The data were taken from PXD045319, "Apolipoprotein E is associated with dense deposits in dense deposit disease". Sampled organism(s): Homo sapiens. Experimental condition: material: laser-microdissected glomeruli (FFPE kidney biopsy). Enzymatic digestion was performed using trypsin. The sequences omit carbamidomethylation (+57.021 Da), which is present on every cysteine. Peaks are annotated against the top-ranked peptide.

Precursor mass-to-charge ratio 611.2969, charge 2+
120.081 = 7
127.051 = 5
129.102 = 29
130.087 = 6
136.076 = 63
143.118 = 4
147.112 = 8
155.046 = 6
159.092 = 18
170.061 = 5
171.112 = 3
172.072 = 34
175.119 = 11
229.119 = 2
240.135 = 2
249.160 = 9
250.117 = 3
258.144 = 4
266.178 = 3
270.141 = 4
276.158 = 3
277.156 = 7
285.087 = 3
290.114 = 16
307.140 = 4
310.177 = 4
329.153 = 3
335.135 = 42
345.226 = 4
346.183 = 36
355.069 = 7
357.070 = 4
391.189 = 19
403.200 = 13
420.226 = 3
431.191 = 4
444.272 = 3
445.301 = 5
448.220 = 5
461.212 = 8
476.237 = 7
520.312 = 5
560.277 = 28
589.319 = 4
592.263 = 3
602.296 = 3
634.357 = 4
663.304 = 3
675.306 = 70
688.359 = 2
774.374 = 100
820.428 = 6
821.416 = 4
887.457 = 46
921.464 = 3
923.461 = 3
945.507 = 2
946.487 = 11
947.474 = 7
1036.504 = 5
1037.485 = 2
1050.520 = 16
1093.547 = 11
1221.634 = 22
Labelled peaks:
* 175.12 = y(1)
* 346.18 = y(3)
* 461.21 = y(4)
* 560.28 = y(5)
* 675.31 = y(6)
* 774.37 = y(7)
* 887.46 = y(8)
* 1050.52 = y(9)
* 172.07 = b(2)
* 335.14 = b(3)
* 448.22 = b(4)
* 329.15 = y(3)-17
* 155.05 = b(2)-17
* 431.19 = b(4)-17
* 307.14 = a(3)
* 420.23 = a(4)
* 602.30 = precursor-18^2
* 249.16 = int(YL-28)
* 277.16 = int(YL)
* 136.08 = imm(Y)
First choice: GNYLVDVDGNR
Certainty: 0.99
Calculated monoisotopic mass: 1220.5786 Da
Precursor error: +0.6 ppm
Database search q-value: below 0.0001
Protein's organism: Homo sapiens
Observed mass: 1220.579 Da